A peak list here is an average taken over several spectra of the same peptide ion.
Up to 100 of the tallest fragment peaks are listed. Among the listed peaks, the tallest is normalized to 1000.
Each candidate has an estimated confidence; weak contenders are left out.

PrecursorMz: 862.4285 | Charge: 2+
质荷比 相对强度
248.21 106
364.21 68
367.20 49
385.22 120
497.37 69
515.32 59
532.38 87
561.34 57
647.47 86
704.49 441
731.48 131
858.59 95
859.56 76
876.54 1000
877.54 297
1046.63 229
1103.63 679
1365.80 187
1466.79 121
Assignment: ASVTDFGAVGDGATLNTK
Chance of being right: 90%
Calculated monoisotopic mass: 1722.8424 Da | Share of listed intensity explained: 85% | Bonds covered: 8 of 17 | Residues whose order the peaks leave open: A1-V3, D5-F6, A8-V9, G10-D11, A13-N16, T17-K18
Annotated peaks:
248.21,y2
647.47,y6
704.49,y7
876.54,y9
1046.63,y11
1103.63,y12
1365.80,y14
1466.79,y15
858.59,y9-H2O
731.48,b8-H2O
877.54,y9 isotope

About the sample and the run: The origin of the sample is Zea mays. Ions fragmented via HCD. Fragments were measured at unit resolution, so match them within 0.5 m/z.